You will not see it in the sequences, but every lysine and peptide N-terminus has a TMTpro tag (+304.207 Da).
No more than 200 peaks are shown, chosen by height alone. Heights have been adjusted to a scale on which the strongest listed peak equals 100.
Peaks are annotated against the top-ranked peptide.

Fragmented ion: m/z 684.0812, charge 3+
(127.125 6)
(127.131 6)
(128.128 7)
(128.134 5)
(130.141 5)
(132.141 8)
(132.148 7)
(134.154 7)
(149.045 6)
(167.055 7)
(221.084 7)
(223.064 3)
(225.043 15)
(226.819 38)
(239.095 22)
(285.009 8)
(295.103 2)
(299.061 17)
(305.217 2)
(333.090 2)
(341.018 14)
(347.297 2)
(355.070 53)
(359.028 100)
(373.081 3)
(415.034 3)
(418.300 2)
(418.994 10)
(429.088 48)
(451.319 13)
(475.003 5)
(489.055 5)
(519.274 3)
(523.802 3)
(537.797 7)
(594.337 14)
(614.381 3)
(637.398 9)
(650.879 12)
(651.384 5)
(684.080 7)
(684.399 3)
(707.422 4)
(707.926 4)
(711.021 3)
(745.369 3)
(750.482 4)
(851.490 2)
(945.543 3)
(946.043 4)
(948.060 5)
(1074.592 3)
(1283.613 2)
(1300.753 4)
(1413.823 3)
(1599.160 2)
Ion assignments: 451.32: y1 +K, 637.40: y2 +W, 750.48: y3 +I, 945.54: b5, 1074.59: b6 +E, 537.80: b6^2, 594.34: b7^2 +L, 1300.75: b8 +L, 650.88: b8^2, 707.42: b9^2 +I, 684.08: precursor^3, 305.22: intact tag, 127.13: reporter ion, 127.13: reporter ion, 128.13: reporter ion, 128.13: reporter ion, 130.14: reporter ion, 132.14: reporter ion, 132.15: reporter ion, 134.15: reporter ion, 651.38: b8^2 13C, 707.93: b9^2 13C
Best match: RNQLEELLIWK (99%)
Modified residues: only the fixed ones; Elemental formula: C82[13C]14H158N20[15N]4O24; Monoisotopic mass: 2049.2232 Da; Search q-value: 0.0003; Source protein: Uncharacterized protein (Bd0746, Q6MPU5); Protein positions: 27-37; Species: Bdellovibrio bacteriovorus; Precursor neutral mass: 2049.222 Da; Residues whose order the peaks leave open: R1-E5

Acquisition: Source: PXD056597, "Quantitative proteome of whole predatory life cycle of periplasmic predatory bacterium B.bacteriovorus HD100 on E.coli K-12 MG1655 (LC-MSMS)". Origin (species): Bdellovibrio bacteriovorus HD100. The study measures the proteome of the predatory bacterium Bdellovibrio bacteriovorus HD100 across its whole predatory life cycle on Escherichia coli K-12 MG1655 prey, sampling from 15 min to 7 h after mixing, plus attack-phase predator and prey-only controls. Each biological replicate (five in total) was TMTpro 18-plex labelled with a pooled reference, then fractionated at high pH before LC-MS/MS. Recorded for this sample: strain: HD100 and K-12 MG1655; material: cell pellet; genotype: wild type; medium: Ca/HEPES buffer. Proteins were digested with trypsin. Spectra were acquired on Orbitrap Fusion Lumos.